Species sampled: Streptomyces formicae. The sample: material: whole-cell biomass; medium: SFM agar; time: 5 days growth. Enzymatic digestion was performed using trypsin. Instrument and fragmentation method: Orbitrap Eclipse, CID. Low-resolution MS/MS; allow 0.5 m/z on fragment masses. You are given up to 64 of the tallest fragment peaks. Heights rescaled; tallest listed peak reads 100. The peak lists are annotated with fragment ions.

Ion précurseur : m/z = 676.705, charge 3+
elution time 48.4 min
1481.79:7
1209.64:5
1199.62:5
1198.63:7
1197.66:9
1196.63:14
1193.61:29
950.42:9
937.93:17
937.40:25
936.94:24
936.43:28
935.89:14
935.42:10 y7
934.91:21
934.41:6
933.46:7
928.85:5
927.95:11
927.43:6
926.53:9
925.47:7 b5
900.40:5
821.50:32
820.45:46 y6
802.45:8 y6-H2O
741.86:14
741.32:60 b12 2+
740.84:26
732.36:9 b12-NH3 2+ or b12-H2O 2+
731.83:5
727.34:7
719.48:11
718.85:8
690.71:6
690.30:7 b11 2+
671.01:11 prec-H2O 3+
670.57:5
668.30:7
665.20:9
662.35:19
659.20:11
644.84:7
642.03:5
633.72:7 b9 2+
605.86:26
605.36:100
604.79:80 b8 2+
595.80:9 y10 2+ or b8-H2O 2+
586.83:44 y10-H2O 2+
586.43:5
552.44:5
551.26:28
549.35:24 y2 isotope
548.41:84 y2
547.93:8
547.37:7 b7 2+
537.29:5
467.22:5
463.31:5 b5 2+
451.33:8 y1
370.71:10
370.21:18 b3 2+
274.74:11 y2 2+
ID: [+304.2071]-RYDVSPADGGGTPK[+304.2071], probability 99%
Mods: a TMTpro tag on the N-terminus and a TMTpro tag on K14; Monoisotopic mass: 2027.0933 Da; Share of listed intensity explained: 42%; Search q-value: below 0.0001; From protein: Pseudouridine synthase (KY5_1668c, A0A291Q5A6); Location: 64-77; Precursor neutral mass: 2027.093 Da; Order not fixed by the main ion series: R1-D3, V4-S5, P6-A7